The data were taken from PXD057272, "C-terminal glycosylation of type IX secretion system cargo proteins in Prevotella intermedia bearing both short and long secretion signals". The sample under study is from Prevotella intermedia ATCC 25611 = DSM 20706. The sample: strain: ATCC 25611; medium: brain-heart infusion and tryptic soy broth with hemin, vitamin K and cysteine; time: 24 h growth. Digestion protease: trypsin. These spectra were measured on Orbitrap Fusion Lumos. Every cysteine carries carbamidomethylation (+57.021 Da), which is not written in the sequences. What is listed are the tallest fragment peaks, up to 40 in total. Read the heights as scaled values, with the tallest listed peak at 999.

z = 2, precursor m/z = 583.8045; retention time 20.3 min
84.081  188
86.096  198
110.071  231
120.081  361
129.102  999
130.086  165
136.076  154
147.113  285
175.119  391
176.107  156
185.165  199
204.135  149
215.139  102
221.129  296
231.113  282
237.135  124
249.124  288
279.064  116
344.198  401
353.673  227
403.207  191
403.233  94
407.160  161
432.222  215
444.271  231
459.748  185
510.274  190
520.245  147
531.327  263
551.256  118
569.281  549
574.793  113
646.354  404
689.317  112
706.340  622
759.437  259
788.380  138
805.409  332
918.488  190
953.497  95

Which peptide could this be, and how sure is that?
FTIVHHNNGK
Assignment confidence: 0.99

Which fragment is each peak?
immonium K-NH3 = 84.081 | immonium L/I = 86.096 | immonium H = 110.071 | immonium F = 120.081 | y1-H2O = 129.102 | y1-NH3 = 130.086 | y1 = 147.113 | y2 = 204.135 | int(TI) = 215.139 | a2 = 221.129 | b2-H2O = 231.113 | int(VH) = 237.135 | b2 = 249.124 | b3-H2O = 344.198 | y6^2+ = 353.673 | y7^2+ = 403.207 | y4 = 432.222 | y8^2+ = 459.748 | y9^2+ = 510.274 | y5 = 569.281 | y6-NH3 = 689.317 | y6 = 706.340 | y7-NH3 = 788.380 | y7 = 805.409 | y8 = 918.488

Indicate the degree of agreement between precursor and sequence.
Theoretical m/z 583.8069; mass error -4.1 ppm.

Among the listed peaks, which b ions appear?
b2.